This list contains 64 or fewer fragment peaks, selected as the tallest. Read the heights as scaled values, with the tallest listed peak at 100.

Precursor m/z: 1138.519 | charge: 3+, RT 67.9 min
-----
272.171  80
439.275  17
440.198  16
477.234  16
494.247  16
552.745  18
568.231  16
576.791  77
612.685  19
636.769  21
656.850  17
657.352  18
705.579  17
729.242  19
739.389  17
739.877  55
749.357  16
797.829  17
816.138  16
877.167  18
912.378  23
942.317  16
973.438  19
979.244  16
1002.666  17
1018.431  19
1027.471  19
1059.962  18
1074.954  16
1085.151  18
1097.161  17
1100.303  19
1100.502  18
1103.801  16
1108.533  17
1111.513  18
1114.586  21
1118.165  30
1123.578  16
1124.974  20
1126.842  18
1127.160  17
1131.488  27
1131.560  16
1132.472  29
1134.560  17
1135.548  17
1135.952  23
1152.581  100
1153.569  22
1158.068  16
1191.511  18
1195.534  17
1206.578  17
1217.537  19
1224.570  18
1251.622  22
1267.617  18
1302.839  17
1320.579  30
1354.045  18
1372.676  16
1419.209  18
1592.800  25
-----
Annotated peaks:
mz,ion
272.17,y2
494.25,b3
576.79,y10++
739.39,y13++
797.83,b12++
1131.49,b18++
1134.56,y10-H2O
1135.55,y10-NH3
1152.58,y10
1191.51,b9
1267.62,y11
1320.58,b10
Best match: (cam)-HLWNGTFDYENC(cam)DINPLDPGEC(cam)NPLIPR
Match confidence: long shot
Other possibilities: H(cam)LWNGTFDYENC(cam)DINPLDPGEC(cam)NPLIPR (long shot)
Too few site-determining ions to place the modification firmly.

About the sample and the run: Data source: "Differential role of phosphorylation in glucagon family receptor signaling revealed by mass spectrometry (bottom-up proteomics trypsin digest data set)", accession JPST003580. Species of origin: Homo sapiens. Protease for the digest: trypsin.